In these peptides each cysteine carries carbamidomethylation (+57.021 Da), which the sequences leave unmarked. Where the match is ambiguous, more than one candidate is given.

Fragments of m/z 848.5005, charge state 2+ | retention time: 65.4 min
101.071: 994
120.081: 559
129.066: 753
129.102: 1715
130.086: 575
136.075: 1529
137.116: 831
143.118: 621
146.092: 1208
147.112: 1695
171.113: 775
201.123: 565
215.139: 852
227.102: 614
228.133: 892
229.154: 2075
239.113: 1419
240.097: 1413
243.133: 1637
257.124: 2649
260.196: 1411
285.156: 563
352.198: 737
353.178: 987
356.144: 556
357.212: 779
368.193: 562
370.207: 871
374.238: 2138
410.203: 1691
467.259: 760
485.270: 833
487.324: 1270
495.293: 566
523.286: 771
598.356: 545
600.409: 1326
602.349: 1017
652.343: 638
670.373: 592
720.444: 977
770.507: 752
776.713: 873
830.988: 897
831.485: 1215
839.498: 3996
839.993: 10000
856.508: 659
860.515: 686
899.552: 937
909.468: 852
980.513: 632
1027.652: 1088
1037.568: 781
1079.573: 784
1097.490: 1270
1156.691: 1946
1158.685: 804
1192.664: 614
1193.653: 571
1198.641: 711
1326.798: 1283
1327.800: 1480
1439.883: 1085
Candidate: QQLGIEKEAVLLNLK
Assignment confidence: 99%
Modifications: none
Molecular formula: C76H134N20O23
Mass error: -3.9 ppm
Intensity explained: 69%
Source protein: Large ribosomal subunit protein mL44 (MRPL44, Q9H9J2)
Organism: Homo sapiens
Neutral mass: 1694.986 Da
Order not fixed by the main ion series: G4-I5, A9-V10
Annotated peaks:
precursor-17^2: 839.993
precursor-18^2: 839.498
b2: 257.124
y3: 374.238
y10: 1156.691
y1-18: 129.102
y1: 147.112
b4-17: 410.203
IE internal: 243.133
y12 isotope: 1327.800
b2-18: 239.113
b2-17: 240.097
y2: 260.196
y5: 600.409
y12: 1326.798
y4: 487.324
y9: 1027.652
y13: 1439.883
a1: 101.071
b3-17: 353.178
y13^2: 720.444
y8: 899.552
LN internal: 228.133
b3: 370.207
IE-28 internal: 215.139
b8-17: 909.468
b10-17: 1079.573
y3-17: 357.212
LG internal: 171.113
b5-17: 523.286
y7: 770.507
b3-18: 352.198
LG-28 internal: 143.118
b11-17: 1192.664
y1-17: 130.086

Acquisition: The sample was prepared from Homo sapiens. The sample: extract: whole proteome; method: triplex SILAC (light/medium/heavy), basic reversed-phase fractionation, Q Exactive; silac mix: light lenalidomide 1 uM, medium lenalidomide 10 uM, heavy DMSO; fraction: 10. Proteins were proteolysed with trypsin. Fragment ions were generated by HCD.